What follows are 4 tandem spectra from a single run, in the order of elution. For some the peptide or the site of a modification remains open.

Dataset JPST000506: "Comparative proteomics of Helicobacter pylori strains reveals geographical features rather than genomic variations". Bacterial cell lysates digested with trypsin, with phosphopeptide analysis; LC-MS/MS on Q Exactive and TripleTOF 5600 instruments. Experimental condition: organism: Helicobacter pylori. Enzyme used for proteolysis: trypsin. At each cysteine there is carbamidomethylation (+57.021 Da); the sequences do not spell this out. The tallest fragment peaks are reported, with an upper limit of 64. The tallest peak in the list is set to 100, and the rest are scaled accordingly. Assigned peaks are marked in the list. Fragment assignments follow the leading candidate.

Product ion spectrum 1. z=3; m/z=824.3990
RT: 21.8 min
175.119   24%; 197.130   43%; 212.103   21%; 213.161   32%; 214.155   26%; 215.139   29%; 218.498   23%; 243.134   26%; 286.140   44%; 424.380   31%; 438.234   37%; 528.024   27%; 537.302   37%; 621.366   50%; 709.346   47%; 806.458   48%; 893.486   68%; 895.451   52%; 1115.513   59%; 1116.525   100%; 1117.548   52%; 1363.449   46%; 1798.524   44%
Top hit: not identified

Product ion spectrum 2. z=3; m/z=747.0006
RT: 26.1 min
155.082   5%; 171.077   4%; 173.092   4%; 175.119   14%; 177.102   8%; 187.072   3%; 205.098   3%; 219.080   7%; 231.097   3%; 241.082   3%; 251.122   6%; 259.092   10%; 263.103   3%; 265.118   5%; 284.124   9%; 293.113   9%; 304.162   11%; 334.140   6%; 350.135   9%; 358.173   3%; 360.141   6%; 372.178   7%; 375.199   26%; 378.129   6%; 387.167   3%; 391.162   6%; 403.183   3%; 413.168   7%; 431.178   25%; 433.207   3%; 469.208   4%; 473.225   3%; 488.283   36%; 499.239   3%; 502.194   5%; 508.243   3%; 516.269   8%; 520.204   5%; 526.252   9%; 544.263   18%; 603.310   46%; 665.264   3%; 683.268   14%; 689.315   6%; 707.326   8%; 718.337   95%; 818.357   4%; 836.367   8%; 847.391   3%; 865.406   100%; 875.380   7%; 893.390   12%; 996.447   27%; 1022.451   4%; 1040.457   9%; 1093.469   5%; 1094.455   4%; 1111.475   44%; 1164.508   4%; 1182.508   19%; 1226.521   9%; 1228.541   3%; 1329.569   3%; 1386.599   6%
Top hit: unidentified

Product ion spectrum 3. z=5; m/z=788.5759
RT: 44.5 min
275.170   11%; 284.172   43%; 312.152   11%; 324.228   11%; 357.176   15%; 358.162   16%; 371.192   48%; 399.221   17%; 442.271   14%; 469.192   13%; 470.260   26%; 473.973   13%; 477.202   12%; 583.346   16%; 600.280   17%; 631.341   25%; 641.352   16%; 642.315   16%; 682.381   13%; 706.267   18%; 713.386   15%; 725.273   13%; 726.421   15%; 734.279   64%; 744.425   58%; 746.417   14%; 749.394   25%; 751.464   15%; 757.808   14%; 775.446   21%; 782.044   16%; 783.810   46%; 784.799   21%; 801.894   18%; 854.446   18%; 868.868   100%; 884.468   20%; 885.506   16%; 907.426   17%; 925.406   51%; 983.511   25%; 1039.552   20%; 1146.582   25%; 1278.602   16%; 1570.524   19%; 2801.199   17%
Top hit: unidentified

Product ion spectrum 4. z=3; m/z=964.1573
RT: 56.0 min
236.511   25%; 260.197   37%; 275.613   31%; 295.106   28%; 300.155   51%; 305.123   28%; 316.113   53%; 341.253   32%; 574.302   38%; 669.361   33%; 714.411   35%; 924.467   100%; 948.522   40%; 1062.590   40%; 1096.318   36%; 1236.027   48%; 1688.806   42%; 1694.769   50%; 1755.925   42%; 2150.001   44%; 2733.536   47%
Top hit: no peptide assigned